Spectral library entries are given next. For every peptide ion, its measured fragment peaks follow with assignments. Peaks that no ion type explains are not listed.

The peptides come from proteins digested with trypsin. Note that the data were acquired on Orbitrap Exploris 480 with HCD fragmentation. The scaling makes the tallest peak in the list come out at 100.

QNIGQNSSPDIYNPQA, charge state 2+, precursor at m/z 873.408
136.076; 13% "imm. Y"
198.124; 7% "int(PQ-CO)"
200.103; 6% "y2-H2O+"
201.087; 5% "y2-NH3+"
213.087; 4% "int(PD)"
218.113; 13% "y2+"
226.118; 49% "int(PQ)"
243.109; 9% "b2+"
278.114; 5% "int(YN)"
297.155; 3% "y3-H2O+"
298.139; 20% "y3-NH3+"
315.166; 100% "y3+"
326.171; 4% "int(PDI)"
339.165; 4% "b3-NH3+"
340.162; 4% "int(NPQ)"
356.192; 7% "b3+"
396.188; 5% "b4-NH3+"
412.180; 3% "y4-NH3+"
413.211; 6% "b4+"
429.208; 11% "y4+"
524.247; 4% "b5-NH3+"
541.269; 3% "b5+"
603.276; 10% "int(PDIYN)"
638.286; 8% "b6-NH3+"
655.314; 3% "b6+"
725.320; 10% "b7-NH3+"
811.367; 9% "b8-H2O+"
812.356; 5% "b8-NH3+"
829.376; 7% "b8+"
917.435; 5% "y8+"
1023.445; 4% "b10-H2O+"
1041.452; 8% "b10+"
1136.532; 4% "b11-H2O+"
1137.517; 3% "b11-NH3+"
1154.540; 7% "b11+"
1300.575; 3% "b12-NH3+"
1317.612; 3% "b12+"
1413.639; 6% "b13-H2O+"
1414.618; 4% "b13-NH3+"
1431.648; 5% "b13+"
1485.693; 6% "y14-H2O+"
Conf.: firm, 99%

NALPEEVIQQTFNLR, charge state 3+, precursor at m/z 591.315
120.080; 22% "imm. F"
158.092; 70% "a2+"
175.119; 22% "y1+"
186.087; 73% "b2+"
199.107; 29% "int(PE-CO)"
227.102; 54% "int(PE)"
242.150; 13% "int(IQ)"
257.125; 6% "int(QQ)"
259.092; 8% "int(EE)"
271.177; 9% "a3+"
281.160; 14% "b3-H2O+"
282.145; 15% "b3-NH3+"
288.203; 9% "y2+"
299.171; 76% "b3+"
356.144; 99% "int(PEE)"
380.708; 9% "y6-H2O++"
385.219; 5% "y3-NH3+"
402.244; 23% "y3+"
444.736; 15% "y7-H2O++"
455.212; 79% "int(PEEV)"
469.228; 8% "int(LPEE)"
549.313; 51% "y4+"
568.298; 23% "int(PEEVI)"
650.361; 74% "y5+"
654.308; 12% "b6+"
696.357; 12% "int(PEEVIQ)"
725.382; 8% "a7+"
736.352; 10% "b7-NH3+"
737.385; 8% "y12++"
753.380; 20% "b7+"
760.415; 10% "y6-H2O+"
761.394; 14% "y6-NH3+"
778.419; 91% "y6+"
888.468; 9% "y7-H2O+"
889.452; 41% "y7-NH3+"
906.478; 100% "y7+"
1002.541; 17% "y8-NH3+"
1019.559; 50% "y8+"
1101.605; 6% "y9-NH3+"
1118.625; 13% "y9+"
1230.651; 6% "y10-NH3+"
1247.679; 20% "y10+"
1376.717; 10% "y11+"
Conf.: firm, 99%